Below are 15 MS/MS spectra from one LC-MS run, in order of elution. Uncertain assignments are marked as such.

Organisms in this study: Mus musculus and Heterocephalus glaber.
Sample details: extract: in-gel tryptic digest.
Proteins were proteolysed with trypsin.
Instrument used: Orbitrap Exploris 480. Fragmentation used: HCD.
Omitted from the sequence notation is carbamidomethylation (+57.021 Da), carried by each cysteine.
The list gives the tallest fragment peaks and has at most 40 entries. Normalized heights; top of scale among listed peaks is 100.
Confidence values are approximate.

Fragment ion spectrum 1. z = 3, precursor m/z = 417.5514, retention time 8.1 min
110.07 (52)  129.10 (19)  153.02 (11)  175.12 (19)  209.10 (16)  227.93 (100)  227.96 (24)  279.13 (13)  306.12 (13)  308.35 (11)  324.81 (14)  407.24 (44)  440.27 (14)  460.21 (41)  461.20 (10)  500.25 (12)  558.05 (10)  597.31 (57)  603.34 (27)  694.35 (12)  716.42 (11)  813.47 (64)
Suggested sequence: NDAHPLYHKR - good
Monoisotopic mass: 1249.6316 Da; Intensity explained: 39%; Bonds covered: 5 of 9; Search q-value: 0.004; Order not shown by the fragments: N1-H4, H8-K9
Peak annotations: 110.07 (imm(H)), 175.12 (y1), 407.24 (y6(2+)), 440.27 (y3), 603.34 (y4), 716.42 (y5), 813.47 (y6)

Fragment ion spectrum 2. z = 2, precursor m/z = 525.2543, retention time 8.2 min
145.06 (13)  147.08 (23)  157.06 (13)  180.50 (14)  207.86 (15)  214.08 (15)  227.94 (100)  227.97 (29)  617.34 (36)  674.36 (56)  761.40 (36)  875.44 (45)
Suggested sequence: SSGGSGGGAVSAR - good
Monoisotopic mass: 1048.4897 Da; Intensity explained: 60%; Bonds covered: 4 of 12; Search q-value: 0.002; Order not shown by the fragments: G7-R13
Peak annotations: 145.06 (internal SG), 147.08 (a2), 157.06 (b2-18), 214.08 (b3-18), 617.34 (y7), 674.36 (y8), 761.40 (y9), 875.44 (y11)

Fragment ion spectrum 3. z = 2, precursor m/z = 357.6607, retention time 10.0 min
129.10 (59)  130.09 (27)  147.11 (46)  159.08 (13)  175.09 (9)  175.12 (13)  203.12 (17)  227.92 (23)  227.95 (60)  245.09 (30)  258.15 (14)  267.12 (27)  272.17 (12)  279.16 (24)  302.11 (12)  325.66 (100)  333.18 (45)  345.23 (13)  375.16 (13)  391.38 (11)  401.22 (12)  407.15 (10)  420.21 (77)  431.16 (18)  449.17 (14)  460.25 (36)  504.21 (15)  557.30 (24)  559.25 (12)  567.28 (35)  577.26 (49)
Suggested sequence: unassigned

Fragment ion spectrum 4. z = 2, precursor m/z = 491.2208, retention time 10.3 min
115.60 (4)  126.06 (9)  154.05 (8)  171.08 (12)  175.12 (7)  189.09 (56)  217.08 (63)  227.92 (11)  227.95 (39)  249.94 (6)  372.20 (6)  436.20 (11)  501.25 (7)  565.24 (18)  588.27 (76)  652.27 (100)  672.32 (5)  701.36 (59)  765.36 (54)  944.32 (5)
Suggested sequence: SEISEM(ox)NR - good
Monoisotopic mass: 980.4233 Da; Intensity explained: 82%; Bonds covered: 5 of 7; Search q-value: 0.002; Order not shown by the fragments: S1-E2, M6-N7
Peak annotations: 175.12 (y1), 189.09 (a2), 217.08 (b2), 372.20 (y3-64), 436.20 (y3), 501.25 (y4-64), 565.24 (y4), 588.27 (y5-64), 652.27 (y5), 701.36 (y6-64), 765.36 (y6)

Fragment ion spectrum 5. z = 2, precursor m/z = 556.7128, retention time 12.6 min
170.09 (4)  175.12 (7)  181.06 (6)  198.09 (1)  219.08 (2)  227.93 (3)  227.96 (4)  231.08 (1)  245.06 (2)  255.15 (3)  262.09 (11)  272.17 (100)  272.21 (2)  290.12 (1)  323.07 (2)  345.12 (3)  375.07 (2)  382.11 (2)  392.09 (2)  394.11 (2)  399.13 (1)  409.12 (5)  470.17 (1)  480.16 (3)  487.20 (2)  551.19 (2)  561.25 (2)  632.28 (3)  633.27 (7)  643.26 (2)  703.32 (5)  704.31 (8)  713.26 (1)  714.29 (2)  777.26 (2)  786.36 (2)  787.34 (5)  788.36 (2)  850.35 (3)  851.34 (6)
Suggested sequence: unassigned

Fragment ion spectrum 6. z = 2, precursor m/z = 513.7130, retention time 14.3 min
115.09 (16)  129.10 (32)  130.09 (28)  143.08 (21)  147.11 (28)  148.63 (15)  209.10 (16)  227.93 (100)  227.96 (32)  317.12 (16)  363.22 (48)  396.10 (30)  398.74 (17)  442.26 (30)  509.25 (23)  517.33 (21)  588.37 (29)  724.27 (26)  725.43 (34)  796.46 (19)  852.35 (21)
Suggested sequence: none found

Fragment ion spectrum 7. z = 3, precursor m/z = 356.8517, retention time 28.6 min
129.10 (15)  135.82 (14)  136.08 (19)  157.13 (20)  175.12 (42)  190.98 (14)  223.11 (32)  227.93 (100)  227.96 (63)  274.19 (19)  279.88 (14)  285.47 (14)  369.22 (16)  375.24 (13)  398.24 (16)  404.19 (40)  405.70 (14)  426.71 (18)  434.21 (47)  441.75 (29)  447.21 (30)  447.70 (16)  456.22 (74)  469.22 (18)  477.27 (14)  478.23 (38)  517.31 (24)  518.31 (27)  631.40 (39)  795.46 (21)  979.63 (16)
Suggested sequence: unidentified

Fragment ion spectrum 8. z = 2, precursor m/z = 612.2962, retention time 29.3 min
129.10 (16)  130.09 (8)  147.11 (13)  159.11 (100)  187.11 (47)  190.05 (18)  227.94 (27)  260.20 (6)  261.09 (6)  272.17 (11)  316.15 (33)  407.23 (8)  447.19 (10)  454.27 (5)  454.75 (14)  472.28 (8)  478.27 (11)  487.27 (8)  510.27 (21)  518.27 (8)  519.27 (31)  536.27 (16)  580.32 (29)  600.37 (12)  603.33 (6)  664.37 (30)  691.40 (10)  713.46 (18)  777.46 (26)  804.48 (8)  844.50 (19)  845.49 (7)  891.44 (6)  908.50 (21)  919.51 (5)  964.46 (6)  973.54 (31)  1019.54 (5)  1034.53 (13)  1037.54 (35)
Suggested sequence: unknown
A peptide near this m/z would explain some peaks: SVEMLKEM(ox)IK, 2+, precursor 612.32. Ions: 147.11 (y1), 187.11 (b2), 260.20 (y2), 316.15 (b3), 407.23 (y3), 447.19 (b4), 536.27 (y4), 664.37 (y5), 777.46 (y6), 908.50 (y7), 1037.54 (y8)

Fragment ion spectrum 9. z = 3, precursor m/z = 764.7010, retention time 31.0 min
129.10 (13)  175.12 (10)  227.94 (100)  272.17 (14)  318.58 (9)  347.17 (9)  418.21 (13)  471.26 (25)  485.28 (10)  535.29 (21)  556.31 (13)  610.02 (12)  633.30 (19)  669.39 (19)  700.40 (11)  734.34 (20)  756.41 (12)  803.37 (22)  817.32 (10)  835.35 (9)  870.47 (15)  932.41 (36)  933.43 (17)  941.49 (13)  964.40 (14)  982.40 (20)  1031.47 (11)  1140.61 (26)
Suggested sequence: no confident match

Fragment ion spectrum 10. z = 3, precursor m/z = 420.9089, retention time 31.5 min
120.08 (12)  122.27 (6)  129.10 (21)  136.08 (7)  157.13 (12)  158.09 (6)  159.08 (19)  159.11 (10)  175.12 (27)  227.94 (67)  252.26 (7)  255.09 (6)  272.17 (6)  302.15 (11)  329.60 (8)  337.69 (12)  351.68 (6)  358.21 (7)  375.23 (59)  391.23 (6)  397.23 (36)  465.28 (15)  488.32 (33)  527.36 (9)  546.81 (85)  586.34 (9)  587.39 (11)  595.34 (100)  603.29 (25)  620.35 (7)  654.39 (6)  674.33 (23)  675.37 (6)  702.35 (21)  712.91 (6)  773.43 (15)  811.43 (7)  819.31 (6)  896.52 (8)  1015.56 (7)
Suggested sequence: APYRGEVISLR - firm
Monoisotopic mass: 1259.6986 Da; Intensity explained: 59%; Bonds covered: 7 of 10; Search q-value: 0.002; Order not shown by the fragments: R4-E6, S9-L10
Peak annotations: 136.08 (imm(Y)), 158.09 (y1-17), 175.12 (y1), 358.21 (y3-17), 375.23 (y3), 397.23 (y10(3+)), 465.28 (y8(2+)), 488.32 (y4), 546.81 (y9(2+)), 586.34 (y10-18(2+)), 587.39 (y5), 595.34 (y10(2+)), 603.29 (internal PYRGE), 702.35 (internal PYRGEV)

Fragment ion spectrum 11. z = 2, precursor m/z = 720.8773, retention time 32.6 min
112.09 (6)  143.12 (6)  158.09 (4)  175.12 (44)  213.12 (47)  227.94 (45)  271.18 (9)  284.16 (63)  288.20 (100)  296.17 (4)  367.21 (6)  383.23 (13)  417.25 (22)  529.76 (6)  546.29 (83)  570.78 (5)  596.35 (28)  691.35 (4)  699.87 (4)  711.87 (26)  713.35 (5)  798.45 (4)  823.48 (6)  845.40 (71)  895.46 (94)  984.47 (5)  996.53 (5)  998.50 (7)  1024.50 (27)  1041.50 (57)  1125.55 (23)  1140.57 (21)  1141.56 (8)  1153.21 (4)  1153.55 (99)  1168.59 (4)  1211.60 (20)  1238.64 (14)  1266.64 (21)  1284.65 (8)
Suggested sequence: no peptide assigned

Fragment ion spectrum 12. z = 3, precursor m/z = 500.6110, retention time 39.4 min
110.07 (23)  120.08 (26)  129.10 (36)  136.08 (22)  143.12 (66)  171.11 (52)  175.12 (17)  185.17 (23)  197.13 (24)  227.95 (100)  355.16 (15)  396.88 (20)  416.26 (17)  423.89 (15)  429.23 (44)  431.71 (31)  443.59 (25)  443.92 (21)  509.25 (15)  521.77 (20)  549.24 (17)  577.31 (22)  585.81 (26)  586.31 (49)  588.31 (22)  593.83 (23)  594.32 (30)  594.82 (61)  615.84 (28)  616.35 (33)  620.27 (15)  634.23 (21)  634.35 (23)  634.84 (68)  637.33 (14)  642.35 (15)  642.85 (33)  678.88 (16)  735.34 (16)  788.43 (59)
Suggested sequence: no peptide assigned

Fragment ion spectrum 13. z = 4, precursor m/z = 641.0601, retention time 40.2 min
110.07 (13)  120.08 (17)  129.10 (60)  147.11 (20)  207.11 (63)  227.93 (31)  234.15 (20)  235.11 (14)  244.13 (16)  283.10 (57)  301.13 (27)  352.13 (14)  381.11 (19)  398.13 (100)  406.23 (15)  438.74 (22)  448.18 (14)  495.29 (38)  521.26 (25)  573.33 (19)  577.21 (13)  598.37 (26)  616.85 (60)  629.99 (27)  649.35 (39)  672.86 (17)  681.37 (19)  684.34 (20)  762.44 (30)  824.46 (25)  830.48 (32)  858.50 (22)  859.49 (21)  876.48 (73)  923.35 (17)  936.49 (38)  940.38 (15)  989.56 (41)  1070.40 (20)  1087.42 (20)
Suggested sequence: no confident match

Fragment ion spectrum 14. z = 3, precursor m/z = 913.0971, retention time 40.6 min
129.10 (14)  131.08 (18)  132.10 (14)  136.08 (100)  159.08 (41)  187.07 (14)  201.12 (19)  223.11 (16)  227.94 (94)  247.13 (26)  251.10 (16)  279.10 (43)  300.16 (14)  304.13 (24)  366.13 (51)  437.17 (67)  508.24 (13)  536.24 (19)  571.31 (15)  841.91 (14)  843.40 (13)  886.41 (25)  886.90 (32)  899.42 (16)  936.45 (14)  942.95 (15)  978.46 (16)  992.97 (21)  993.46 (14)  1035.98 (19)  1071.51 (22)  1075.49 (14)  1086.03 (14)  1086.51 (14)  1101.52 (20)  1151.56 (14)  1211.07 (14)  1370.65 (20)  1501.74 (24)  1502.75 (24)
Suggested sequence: ASYDVSDAGQLEPVHQHGTQGELADI - good
Monoisotopic mass: 2736.2627 Da; Intensity explained: 57%; Bonds covered: 6 of 25; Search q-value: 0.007; Order not shown by the fragments: A1-S2, Y3-D4, S6-E12, P13-A24
Peak annotations: 131.08 (a2), 132.10 (y1), 136.08 (imm(Y)), 159.08 (b2), 187.07 (internal DA), 223.11 (internal SY-28), 247.13 (y2), 251.10 (internal SY), 279.10 (internal YD), 300.16 (y3-18), 304.13 (b3-18), 366.13 (internal SYD), 437.17 (b4), 508.24 (a5), 536.24 (b5), 886.41 (y9-17), 1101.52 (y21(2+)), 1501.74 (y14), 1502.75 (y14 isotope)

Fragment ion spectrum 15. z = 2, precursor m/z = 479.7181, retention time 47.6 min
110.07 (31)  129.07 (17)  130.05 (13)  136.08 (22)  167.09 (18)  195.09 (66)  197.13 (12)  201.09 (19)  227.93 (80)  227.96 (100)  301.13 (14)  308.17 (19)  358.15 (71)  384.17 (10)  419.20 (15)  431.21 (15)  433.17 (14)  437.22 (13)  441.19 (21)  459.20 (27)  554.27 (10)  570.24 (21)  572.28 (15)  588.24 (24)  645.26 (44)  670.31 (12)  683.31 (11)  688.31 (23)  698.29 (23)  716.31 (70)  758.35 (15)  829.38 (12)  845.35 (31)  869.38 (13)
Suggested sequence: unknown